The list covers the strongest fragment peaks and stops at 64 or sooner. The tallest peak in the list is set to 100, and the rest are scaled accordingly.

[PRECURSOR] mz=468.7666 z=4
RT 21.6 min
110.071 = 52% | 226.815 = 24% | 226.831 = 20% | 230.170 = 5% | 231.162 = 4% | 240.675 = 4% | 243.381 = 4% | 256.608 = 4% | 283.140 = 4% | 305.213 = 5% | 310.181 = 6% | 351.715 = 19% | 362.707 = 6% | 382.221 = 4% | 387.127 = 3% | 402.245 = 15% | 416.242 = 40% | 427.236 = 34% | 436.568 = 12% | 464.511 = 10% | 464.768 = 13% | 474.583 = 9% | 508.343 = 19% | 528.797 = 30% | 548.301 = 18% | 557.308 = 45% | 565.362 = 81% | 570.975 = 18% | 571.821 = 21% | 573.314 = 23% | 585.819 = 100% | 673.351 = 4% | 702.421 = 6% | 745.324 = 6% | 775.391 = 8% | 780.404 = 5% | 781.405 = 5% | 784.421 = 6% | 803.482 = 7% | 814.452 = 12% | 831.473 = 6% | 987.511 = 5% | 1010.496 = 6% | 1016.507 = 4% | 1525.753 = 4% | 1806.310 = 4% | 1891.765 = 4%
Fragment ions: y2 +GK(tmtpro) 508.343; y3 +G 565.362; y4 +H 702.421; y4(2+) 351.715; b1(2+) +(tmtpro)-R 231.162; b6 831.473; b6(2+) 416.242; b7(2+) +P 464.768; b8(2+) +Q 528.797; b9(2+) +G 557.308; b10(2+) +G 585.819; b11(3+) +H 436.568; b13(3+) +GG 474.583; b6-NH3 814.452; b9-H2O(2+) 548.301; a6 803.482; precursor-NH3(4+) 464.511; int. PQG 283.140; imm. H 110.071; cleaved tag 305.213
Candidate: (tmtpro)-RQGGGAPQGGHGGK(tmtpro) 99%
PTMs: a TMTpro tag on the N-terminus and a TMTpro tag on K14 | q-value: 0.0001 | Source protein: DEAD-box ATP-dependent RNA helicase RhpA (rhlE, Q6MR64) | Observed mass: 1871.037 Da | Order taken from the database: Q2-A6

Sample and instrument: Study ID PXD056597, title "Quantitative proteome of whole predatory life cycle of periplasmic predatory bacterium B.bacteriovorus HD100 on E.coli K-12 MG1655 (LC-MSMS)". Organism of origin: Bdellovibrio bacteriovorus HD100. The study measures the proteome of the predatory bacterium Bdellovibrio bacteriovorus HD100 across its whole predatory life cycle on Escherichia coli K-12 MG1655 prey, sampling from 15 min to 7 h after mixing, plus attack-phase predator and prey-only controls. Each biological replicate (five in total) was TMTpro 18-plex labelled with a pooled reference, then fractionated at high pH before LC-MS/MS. The protein sample was treated with trypsin for digestion. MS/MS acquired on Orbitrap Fusion Lumos.